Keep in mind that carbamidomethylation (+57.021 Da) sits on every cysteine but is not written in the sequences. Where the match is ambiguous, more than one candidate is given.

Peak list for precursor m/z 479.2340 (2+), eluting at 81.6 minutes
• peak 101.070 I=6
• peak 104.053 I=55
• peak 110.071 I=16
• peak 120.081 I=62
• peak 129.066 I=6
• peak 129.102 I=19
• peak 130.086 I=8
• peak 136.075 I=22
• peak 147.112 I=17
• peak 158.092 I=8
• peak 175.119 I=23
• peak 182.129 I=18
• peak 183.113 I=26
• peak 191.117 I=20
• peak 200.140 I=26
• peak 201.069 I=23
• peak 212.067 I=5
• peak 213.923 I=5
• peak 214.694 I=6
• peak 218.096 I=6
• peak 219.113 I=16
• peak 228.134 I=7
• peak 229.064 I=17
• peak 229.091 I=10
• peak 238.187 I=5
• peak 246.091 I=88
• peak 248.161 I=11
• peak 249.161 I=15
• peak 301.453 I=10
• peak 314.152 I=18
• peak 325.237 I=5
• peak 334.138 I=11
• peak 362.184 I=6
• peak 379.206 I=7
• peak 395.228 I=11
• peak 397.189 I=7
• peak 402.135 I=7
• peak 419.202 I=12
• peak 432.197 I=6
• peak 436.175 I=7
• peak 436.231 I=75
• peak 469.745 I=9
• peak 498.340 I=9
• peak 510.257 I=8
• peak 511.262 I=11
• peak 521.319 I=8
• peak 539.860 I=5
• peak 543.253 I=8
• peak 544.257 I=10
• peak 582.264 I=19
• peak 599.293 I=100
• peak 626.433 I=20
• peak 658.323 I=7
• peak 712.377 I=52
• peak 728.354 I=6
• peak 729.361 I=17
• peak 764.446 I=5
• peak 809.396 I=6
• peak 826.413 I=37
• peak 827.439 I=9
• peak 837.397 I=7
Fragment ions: 175.119 -> y1; 379.206 -> y3; 436.231 -> y4; 599.293 -> y5; 712.377 -> y6; 826.413 -> y7; 246.091 -> b2; 158.092 -> y1-NH3; 362.184 -> y3-NH3; 419.202 -> y4-NH3; 582.264 -> y5-NH3; 809.396 -> y7-NH3; 229.064 -> b2-NH3; 218.096 -> a2; 200.140 -> internal-NI-CO; 228.134 -> internal-NI; 104.053 -> immonium M; 120.081 -> immonium F; 136.075 -> immonium Y
Likeliest peptide: MNIYGGFR - 0.99
PTMs: none; Monoisotopic mass: 956.4538 Da; Share of listed intensity explained: 58%; Bond coverage: 6 of 7; Order not shown by the fragments: G6-F7

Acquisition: Organism of origin: Sus scrofa domesticus. Protein digestion was performed with trypsin. The spectra come from Q Exactive HF, and fragmentation was by HCD.